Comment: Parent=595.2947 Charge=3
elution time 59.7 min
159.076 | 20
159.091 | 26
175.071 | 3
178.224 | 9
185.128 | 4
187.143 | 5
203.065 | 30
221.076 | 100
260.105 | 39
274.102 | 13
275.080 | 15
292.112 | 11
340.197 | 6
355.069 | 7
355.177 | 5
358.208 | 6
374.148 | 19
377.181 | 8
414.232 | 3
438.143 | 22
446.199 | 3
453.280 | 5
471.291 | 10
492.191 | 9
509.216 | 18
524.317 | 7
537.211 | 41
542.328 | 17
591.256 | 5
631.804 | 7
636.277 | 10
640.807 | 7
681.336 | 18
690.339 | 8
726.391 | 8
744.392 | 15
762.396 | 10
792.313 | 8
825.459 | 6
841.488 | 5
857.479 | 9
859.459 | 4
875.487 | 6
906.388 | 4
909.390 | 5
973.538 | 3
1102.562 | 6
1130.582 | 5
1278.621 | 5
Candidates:
  VC(cam)NYVSWIKQTIASN(deam), probability 98%
Calculated monoisotopic mass: 1782.8611 Da | Error: +0.7 ppm | Protein: Serine protease 1 (PRSS1, P00760) | Neutral mass: 1782.862 Da
Peak identities:
221.076	y2
537.211	b4
260.105	b2
203.065	y2-H2O
159.091	immonium W
438.143	internal-C(cam)NY
159.076	internal-AS
374.148	b3
509.216	a4
681.336	b11-H2O 2+
275.080	internal-C(cam)N
744.392	y7-H2O
274.102	y3-H2O
292.112	y3
471.291	internal-IKQT
762.396	y7
636.277	b5
690.339	b11 2+
377.181	internal-NYV
340.197	internal-KQT-H2O
358.208	internal-KQT
875.487	y8
909.390	b7
1130.582	y10-H2O
1278.621	b10
185.128	internal-IA
414.232	internal-QTIA

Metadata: The sample originates from Mycolicibacterium smegmatis. Protease: trypsin. For these measurements the instrument was Orbitrap Fusion Lumos and fragmentation was done by HCD.